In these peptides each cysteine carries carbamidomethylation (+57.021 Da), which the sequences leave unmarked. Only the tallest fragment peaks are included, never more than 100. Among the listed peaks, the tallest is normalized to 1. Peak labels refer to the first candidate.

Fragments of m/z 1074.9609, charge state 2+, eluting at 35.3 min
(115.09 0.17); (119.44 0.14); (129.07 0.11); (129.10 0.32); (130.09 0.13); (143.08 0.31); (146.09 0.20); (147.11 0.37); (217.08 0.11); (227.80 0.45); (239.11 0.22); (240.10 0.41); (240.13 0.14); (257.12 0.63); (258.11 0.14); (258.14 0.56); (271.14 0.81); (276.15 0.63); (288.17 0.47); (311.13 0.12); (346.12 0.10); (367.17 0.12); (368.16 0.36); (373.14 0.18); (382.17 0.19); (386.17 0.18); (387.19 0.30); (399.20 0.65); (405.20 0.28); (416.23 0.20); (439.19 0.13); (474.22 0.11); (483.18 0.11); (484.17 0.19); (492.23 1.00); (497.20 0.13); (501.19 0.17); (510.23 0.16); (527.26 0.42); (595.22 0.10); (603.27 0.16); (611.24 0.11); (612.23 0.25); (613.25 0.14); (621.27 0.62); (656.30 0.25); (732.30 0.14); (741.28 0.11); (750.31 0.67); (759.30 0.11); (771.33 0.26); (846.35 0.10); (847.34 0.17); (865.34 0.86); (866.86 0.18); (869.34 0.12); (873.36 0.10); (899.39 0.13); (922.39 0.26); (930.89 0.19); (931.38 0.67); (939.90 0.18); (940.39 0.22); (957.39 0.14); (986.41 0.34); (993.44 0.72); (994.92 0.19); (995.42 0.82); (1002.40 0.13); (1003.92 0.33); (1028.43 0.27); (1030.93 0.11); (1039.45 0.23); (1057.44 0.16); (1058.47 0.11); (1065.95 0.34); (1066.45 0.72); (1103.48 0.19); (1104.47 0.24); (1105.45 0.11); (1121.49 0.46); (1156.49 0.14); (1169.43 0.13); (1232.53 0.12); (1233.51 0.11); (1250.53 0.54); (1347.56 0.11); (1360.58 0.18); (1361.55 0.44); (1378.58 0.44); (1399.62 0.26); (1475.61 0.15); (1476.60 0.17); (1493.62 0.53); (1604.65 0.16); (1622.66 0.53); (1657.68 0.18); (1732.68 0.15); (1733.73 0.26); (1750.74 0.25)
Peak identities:
115.09	a(2)
129.10	y(1)-H2O
130.09	y(1)-NH3
143.08	b(2)
147.11	y(1)
217.08	int ES
257.12	int QQ
258.14	y(2)-H2O
271.14	b(3)
276.15	y(2)
346.12	int EES
368.16	int QQE-H2O
373.14	int QED
382.17	b(4)-NH3
386.17	int QQE
387.19	y(3)-H2O
399.20	b(4)
405.20	y(3)
474.22	y(4)-H2O
492.23	y(4)
501.19	int QQED
510.23	b(5)-NH3
527.26	b(5)
603.27	y(5)-H2O
621.27	y(5)
656.30	b(6)
732.30	y(6)-H2O
750.31	y(6)
771.33	b(7)
847.34	y(7)-H2O
865.34	y(7)
866.86	y(14)-H2O++
899.39	b(8)
930.89	y(15)-H2O++
931.38	y(15)-NH3++
939.90	y(15)++
993.44	y(8)
994.92	y(16)-H2O++
995.42	y(16)-NH3++
1003.92	y(16)++
1028.43	b(9)
1030.93	y(17)-NH3++
1039.45	y(17)++
1065.95	precursor-H2O++
1066.45	precursor-NH3++
1103.48	y(9)-H2O
1104.47	y(9)-NH3
1121.49	y(9)
1156.49	b(10)
1232.53	y(10)-H2O
1233.51	y(10)-NH3
1250.53	y(10)
1360.58	y(11)-H2O
1361.55	y(11)-NH3
1378.58	y(11)
1399.62	b(12)
1475.61	y(12)-H2O
1476.60	y(12)-NH3
1493.62	y(12)
1604.65	y(13)-H2O
1622.66	y(13)
1657.68	b(14)
1732.68	y(14)-H2O
1750.74	y(14)
Best match: AAQQQEDQEQKDEESEEK, confident
Elemental formula: C84H133N25O41 | Monoisotopic mass: 2147.9091 Da | Mass error: -0.9 ppm | Cleavages seen: 17 of 17 | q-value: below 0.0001 | Protein: Immunoglobulin-binding protein 1 (Igbp1, Q61249) | Taxon: Mus musculus

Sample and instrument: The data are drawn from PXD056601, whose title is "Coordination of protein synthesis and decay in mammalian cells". Species of origin: Mus musculus. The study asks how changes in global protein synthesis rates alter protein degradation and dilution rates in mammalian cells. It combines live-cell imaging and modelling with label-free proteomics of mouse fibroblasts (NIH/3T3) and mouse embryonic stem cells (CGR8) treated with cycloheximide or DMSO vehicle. Proteolytic enzyme: trypsin. Fragmentation was carried out by HCD, with Orbitrap Exploris 480 as the instrument.